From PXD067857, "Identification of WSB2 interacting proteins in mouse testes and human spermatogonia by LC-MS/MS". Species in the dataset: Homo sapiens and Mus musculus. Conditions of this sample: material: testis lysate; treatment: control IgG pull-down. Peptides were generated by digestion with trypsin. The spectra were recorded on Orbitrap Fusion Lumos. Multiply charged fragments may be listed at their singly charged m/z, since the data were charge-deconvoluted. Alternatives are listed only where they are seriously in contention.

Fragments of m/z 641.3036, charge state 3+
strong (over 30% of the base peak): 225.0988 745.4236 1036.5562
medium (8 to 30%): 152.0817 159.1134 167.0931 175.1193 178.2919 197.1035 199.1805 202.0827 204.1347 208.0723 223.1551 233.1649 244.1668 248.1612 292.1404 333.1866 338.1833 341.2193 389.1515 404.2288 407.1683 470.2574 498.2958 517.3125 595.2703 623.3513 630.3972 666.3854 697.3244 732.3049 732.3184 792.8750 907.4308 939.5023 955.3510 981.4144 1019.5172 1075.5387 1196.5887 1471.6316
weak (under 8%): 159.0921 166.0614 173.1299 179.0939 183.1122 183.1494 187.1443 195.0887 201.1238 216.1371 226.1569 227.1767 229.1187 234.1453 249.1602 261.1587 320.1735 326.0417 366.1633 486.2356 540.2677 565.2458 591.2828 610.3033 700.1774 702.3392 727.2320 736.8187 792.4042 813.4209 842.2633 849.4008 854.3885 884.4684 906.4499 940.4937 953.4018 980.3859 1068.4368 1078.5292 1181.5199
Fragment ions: 1036.5562 y9; 225.0988 b2; 745.4236 y7; 338.1833 b3; 630.3972 y6; 175.1193 y1; 1019.5172 y9-NH3; 792.8750 y13++; 197.1035 a2; 517.3125 y5; 939.5023 y8; 470.2574 y8++; 292.1404 internal PH(+57.02); 407.1683 internal PH(+57.02)D; 404.2288 y4; 1471.6316 y12; 199.1805 internal LL-CO; 1196.5887 y10; 333.1866 y3; 389.1515 internal LDC(+57.02); 849.4008 y14++; 229.1187 internal LD; 320.1735 b3-H2O; 227.1767 internal LL; 201.1238 internal LD-CO
Hits:
#1 SHLLDC(+57.02)C(+57.02)PH(+57.02)DILAGTR (0.90)
Modifications: carbamidomethylation on C6, carbamidomethylation on C7 and carbamidomethylation on H9 | Monoisotopic mass: 1920.8935 Da | Precursor error: -2.3 ppm | Explained intensity: 50% | Precursor neutral mass: 1920.889 Da | Stretches of unproven order: S1-H2, D5-C6, G14-T15